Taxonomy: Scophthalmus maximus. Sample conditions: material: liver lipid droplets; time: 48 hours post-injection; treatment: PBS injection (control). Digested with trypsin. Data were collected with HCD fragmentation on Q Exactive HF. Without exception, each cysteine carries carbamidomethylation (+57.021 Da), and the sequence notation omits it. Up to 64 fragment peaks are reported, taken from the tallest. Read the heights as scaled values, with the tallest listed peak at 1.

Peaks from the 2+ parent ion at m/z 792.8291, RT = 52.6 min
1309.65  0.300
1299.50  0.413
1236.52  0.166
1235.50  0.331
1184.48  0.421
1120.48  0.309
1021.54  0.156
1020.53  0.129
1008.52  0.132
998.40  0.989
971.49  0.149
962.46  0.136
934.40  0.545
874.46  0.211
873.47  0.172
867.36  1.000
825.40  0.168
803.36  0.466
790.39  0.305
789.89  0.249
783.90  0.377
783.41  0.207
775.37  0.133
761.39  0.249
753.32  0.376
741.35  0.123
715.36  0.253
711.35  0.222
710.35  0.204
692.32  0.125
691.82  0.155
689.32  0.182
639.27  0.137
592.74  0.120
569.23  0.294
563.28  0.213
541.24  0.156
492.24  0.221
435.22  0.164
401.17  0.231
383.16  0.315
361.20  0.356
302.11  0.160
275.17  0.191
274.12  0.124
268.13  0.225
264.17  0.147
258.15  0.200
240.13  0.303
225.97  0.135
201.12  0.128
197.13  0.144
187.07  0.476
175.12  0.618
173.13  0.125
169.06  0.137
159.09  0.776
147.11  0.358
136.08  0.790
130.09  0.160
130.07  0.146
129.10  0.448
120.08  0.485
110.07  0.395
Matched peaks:
159.09  Imm-W
169.06  b2-H2O
175.12  y1
187.07  b2
258.15  a3
268.13  b3-H2O
274.12  DW-CO internal
302.11  DW internal
361.20  y2
383.16  b4-H2O
401.17  b4
492.24  y3
569.23  b5-H2O
592.74  y8++
639.27  y4
753.32  y5
803.36  y6-CH4SO
867.36  y6
934.40  y7-CH4SO
998.40  y7
1120.48  y8-CH4SO
1184.48  y8
1235.50  y9-CH4SO
1299.50  y9
Sequence: EGVDWMNNM(+15.99)MWR [0.80] or EGVDWMNNMM(+15.99)WR [0.05]
These differ only in where the modification sits.